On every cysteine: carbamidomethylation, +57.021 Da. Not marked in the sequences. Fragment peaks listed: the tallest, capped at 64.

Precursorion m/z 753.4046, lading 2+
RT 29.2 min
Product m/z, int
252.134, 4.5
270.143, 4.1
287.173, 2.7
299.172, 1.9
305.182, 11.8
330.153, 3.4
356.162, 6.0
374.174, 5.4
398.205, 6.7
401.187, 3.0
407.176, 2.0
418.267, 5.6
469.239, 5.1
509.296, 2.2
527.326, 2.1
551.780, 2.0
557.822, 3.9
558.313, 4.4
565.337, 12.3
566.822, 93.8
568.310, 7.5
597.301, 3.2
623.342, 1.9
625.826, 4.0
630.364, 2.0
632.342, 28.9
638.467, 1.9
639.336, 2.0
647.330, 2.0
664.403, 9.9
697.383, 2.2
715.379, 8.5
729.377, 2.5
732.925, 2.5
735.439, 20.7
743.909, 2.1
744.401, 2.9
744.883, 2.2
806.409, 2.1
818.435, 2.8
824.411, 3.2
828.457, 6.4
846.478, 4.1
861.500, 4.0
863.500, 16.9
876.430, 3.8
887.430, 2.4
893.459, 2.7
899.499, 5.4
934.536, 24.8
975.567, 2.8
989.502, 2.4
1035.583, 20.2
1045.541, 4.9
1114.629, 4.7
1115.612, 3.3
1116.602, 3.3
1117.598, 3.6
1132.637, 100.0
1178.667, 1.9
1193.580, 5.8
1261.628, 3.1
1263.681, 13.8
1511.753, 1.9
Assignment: EIMPTAQAVFIASK (confidence 0.99)
Modifications: none; Chemical formula: C68H112N16O20S; Cleavages seen: 10 of 13; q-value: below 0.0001; Protein: Serine/threonine protein kinase (MXAN_4700, Q1D3A7); Protein's organism: Myxococcus xanthus; Measured neutral mass: 1504.795 Da; Order taken from the database: E1-I2, A12-K14
Fragment matches:
y11	1132.64
y11(2+)	566.82
y12(2+)	632.34
y9	934.54
y7	735.44
y10	1035.58
y8	863.50
y12	1263.68
y5	565.34
y3	305.18
y6	664.40
internal-PTAQAV	568.31
internal-PTAQ	398.21
b3-H2O	356.16
y4	418.27
b3	374.17
internal-PTAQA	469.24
y11-H2O	1114.63
internal-PTA-H2O	252.13
y11-NH3(2+)	558.31
internal-PTA	270.14
y8-NH3	846.48
y11-H2O(2+)	557.82
y11-NH3	1115.61
internal-MPTA	401.19
parent-H2O(2+)	744.40
y3-H2O	287.17
y10-H2O(2+)	509.30
y12-H2O(2+)	623.34
internal-QAV	299.17

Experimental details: Derived from Myxococcus xanthus DK 1622. Experimental condition: strain: DK1622 background; material: cells. The enzyme used for digestion was trypsin. The instrument was Orbitrap Exploris 480, and the fragmentation method was HCD.